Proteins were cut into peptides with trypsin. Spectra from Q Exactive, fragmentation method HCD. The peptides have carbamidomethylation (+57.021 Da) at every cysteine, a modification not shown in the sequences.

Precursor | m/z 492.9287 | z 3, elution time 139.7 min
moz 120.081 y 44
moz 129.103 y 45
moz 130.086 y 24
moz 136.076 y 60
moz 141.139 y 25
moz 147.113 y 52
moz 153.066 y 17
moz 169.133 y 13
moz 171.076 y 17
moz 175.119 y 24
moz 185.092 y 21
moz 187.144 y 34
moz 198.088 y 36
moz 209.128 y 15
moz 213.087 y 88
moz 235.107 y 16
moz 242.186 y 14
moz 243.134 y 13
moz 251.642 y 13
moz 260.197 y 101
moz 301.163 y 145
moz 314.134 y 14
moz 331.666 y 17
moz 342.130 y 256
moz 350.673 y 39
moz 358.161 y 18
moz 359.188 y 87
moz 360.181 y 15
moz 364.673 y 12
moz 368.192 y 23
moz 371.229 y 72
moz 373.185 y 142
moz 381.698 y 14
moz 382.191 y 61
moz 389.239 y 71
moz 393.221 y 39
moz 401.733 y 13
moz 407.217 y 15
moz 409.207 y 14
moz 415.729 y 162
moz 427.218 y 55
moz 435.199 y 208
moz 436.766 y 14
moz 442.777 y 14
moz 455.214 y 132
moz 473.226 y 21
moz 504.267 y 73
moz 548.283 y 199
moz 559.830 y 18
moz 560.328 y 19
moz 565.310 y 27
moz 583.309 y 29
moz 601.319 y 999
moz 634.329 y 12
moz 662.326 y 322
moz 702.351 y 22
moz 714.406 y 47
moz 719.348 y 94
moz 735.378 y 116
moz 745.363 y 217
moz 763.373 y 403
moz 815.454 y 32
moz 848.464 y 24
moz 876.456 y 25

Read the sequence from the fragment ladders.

Converting the precursor at m/z 492.9287 (3+) to neutral mass gives 1475.764 Da.

We read the y series from the C-terminus, starting from water plus a proton (19.018):
y1 147.113: +128.095 = K
y2 260.197: +113.084 = L/I
y3 389.239: +129.042 = E
y4 504.267: +115.028 = D
y5 601.319: +97.052 = P
y6 714.406: +113.087 = L/I
y7 815.454: +101.048 = T
Step from the last y ion to MH+: 661.32 = a stretch that the mass alone does not identify

The b series goes from the N-terminus, and its starting value is a proton (1.007):
b 435.199: +434.192 = a stretch that the mass alone does not identify
b 548.283: +113.084 = L/I
b 662.326: +114.043 = N
b 763.373: +101.047 = T
b 876.456: +113.083 = L/I

That gives (434.192 Da)LNTLPDELK; these steps do not settle the rest. L stands for leucine or isoleucine, which have the same mass.

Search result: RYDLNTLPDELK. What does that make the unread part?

The gap of 434.192 is RYD, calculated 434.191.
Whole peptide: calculated 1475.762 Da, measured 1475.764.

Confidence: very strong
Annotated peaks: 147.113 y1 +K, 260.197 y2 +L, 389.239 y3 +E, 504.267 y4 +D, 601.319 y5 +P, 301.163 y5++, 714.406 y6 +L, 815.454 y7 +T, 435.199 b3 +RYD, 548.283 b4 +L, 662.326 b5 +N, 331.666 b5++, 763.373 b6 +T, 382.191 b6++, 876.456 b7 +L, 129.103 y1-H2O, 130.086 y1-NH3, 242.186 y2-H2O, 371.229 y3-H2O, 583.309 y5-H2O, 745.363 b6-H2O, 373.185 b6-H2O++, 634.329 a5, 735.378 a6, 848.464 a7, 185.092 internal PD-CO, 213.087 internal PD, 243.134 internal EL, 342.130 internal PDE, 358.161 internal DEL, 427.218 internal TLPD, 455.214 internal LPDE, 136.076 Imm-Y